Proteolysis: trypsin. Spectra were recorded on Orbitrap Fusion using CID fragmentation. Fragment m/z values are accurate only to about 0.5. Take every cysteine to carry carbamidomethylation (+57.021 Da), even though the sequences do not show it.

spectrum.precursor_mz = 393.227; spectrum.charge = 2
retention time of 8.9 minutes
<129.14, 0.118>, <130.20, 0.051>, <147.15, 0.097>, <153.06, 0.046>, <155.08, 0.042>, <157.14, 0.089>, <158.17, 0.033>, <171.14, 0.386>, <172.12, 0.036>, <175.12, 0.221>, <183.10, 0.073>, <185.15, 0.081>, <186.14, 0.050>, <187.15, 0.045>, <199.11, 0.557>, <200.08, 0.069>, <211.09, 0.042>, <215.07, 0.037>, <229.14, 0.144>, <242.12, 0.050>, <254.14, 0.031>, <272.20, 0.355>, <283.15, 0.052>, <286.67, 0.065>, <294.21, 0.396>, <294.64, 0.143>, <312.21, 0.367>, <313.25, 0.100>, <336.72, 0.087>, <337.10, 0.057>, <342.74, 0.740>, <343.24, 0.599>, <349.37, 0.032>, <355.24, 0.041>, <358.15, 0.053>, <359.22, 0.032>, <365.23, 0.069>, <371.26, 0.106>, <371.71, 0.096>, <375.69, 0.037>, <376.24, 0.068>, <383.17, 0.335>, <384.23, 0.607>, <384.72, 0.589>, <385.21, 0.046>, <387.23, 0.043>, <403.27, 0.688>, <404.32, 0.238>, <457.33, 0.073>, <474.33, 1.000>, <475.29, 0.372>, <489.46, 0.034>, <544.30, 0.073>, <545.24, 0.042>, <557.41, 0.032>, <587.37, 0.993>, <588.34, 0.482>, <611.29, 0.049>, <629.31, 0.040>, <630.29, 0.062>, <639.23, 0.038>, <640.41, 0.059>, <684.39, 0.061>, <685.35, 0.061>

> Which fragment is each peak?
147.15 = y1 +K; 403.27 = y4 +GQA; 474.33 = y5 +A; 587.37 = y6 +I; 684.39 = y7 +P; 342.74 = y7++; 199.11 = b2 +TP; 312.21 = b3 +I; 383.17 = b4 +A; 129.14 = y1-H2O; 457.33 = y5-NH3; 365.23 = b4-H2O; 171.14 = a2; 355.24 = a4; 294.21 = b3-H2O or y6++; 384.23 = parent-H2O++; 404.32 = y4 isotope; 475.29 = y5 isotope; 588.34 = y6 isotope

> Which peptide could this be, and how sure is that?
{"TPIAGQAK": 0.95}

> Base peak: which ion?
Ion: y5. m/z: 474.33. Corresponds to the last 5 residues (AGQAK), charge 1+.